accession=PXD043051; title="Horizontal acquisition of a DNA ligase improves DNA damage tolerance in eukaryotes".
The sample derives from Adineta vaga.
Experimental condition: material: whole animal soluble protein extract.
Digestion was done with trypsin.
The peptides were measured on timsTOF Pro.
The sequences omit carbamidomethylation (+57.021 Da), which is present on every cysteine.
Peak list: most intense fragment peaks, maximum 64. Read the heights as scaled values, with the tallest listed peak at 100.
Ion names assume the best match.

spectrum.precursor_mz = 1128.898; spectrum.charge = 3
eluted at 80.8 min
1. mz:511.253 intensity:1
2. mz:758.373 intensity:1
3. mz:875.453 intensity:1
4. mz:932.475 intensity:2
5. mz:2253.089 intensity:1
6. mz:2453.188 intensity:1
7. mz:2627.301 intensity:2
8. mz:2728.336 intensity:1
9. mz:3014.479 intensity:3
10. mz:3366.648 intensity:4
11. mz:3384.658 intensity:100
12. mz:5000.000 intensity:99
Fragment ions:
y7 875.45
y8 932.48
b21 2253.09
b23 2453.19
Interpretation: (+42.01)-ASAIPAQTPNAAQNLDKNELYSIGPGFWNVR
Estimated probability: 60%
Other contenders: anything else - 40%
Neutral mass: 3383.672 Da